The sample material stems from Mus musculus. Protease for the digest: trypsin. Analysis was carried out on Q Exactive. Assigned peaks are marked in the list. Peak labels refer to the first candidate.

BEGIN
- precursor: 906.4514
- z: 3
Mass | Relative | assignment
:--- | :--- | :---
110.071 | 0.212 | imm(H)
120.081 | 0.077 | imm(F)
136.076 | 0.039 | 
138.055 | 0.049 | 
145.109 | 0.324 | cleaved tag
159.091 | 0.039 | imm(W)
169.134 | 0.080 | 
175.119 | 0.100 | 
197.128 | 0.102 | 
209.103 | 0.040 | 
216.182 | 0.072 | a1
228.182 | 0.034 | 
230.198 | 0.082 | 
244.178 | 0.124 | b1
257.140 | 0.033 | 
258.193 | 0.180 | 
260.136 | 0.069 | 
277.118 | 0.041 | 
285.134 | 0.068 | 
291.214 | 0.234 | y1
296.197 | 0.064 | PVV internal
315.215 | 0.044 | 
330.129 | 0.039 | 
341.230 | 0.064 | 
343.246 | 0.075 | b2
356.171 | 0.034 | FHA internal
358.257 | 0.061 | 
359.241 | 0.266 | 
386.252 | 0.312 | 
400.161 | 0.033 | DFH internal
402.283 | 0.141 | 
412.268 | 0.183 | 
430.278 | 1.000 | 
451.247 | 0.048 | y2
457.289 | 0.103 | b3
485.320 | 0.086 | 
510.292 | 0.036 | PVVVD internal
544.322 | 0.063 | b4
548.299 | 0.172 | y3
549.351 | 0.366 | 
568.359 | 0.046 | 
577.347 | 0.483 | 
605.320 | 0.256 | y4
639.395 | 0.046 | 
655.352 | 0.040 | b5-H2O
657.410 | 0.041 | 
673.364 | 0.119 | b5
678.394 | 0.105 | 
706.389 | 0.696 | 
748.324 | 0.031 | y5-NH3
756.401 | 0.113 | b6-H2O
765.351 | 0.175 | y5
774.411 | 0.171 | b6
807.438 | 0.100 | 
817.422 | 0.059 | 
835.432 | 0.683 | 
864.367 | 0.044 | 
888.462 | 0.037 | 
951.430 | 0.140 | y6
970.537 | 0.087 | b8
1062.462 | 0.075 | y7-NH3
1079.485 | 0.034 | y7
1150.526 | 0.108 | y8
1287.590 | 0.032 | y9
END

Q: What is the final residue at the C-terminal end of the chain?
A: Lysine, i.e. K.

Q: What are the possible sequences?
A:
#1 [iTRAQ4plex]-VVNSETPVVVDFHAQWC[Carbamidomethyl]GPC[Carbamidomethyl]K[iTRAQ4plex] - 99%

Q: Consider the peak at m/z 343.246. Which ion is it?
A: The ion observed at m/z 343.246 is b2. It represents the first 2 residues (VV), charge 1+.

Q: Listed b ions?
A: b1, b2, b3, b4, b5, b6 and b8.

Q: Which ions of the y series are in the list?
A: y1, y2, y3, y4, y5, y6, y7, y8 and y9.